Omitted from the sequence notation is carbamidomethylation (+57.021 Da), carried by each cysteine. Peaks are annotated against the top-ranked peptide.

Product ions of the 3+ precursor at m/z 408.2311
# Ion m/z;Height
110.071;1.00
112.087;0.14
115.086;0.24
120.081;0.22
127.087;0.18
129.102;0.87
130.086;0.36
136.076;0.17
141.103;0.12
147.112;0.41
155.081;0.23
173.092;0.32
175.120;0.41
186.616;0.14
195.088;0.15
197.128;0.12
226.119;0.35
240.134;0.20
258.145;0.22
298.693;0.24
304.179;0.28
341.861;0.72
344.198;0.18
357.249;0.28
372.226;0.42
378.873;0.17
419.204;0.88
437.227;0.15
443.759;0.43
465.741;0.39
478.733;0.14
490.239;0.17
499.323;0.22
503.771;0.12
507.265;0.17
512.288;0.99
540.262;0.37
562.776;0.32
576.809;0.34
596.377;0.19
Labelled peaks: y1 (147.112) | y3 (357.249) | y5 (499.323) | y6 (596.377) | y6++ (298.693) | y1-H2O (129.102) | y1-NH3 (130.086) | b3-NH3 (240.134) | b3-H2O++ (120.081)
Call: AKGPESGPAAPLK
Confidence: fairly high
Competing matches: n/a
PTMs: none
Monoisotopic mass: 1221.6717 Da
Share of listed intensity explained: 23%
Backbone bonds with an ion: 4 of 12
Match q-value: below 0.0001
Organism: Mus musculus
Precursor neutral mass: 1221.671 Da
Order taken from the database: A1-G7, P11-L12

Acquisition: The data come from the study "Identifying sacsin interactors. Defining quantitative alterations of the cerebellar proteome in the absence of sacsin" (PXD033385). Organisms in this study: Homo sapiens and Mus musculus. Sample details: strain: C57BL/6; material: cerebellum; genotype: Sacs knockout; extract: whole tissue lysate (8 M urea); method: Orbitrap Exploris 480. For digestion, trypsin was used. Fragmentation = HCD.